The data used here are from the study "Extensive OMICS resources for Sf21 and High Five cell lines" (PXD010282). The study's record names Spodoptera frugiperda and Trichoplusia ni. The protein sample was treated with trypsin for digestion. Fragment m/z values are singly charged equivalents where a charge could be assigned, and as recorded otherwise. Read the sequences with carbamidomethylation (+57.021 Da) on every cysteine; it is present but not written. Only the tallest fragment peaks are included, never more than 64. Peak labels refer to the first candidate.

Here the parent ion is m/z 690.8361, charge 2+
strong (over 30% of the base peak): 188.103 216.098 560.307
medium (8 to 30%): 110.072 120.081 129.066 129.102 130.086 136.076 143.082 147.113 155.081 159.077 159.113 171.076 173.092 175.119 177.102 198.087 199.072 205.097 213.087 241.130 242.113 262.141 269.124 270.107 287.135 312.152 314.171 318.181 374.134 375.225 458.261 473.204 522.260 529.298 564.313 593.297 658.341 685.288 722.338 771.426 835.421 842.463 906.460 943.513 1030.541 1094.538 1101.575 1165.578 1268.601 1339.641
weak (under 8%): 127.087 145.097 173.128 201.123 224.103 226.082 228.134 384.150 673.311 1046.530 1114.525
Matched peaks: 129.102 = y1-H2O; 130.086 = y1-NH3; 145.097 = int(TA-CO); 147.113 = y1; 155.081 = int(TA-H2O); 159.077 = int(AS); 173.092 = int(TA); 188.103 = a2; 198.087 = b2-H2O; 199.072 = b2-NH3; 216.098 = b2; 262.141 = y2; 269.124 = b3-H2O; 270.107 = b3-NH3; 287.135 = b3; 314.171 = int(ALE); 375.225 = y3; 458.261 = y4-CH4SO; 522.260 = y4; 529.298 = y5-CH4SO; 593.297 = y5; 658.341 = y6-CH4SO; 722.338 = y6; 771.426 = y7-CH4SO; 835.421 = y7; 842.463 = y8-CH4SO; 906.460 = y8; 943.513 = y9-CH4SO; 1030.541 = y10-CH4SO; 1094.538 = y10; 1101.575 = y11-CH4SO; 1165.578 = y11
Sequences that fit:
1) NTASTALEAM[+15.9949]LDK [near certain, 99%]
Formula: C56H97N15O23S
Precursor neutral mass: 1379.658 Da
Order not fixed by the main ion series: N1-T2, S4-T5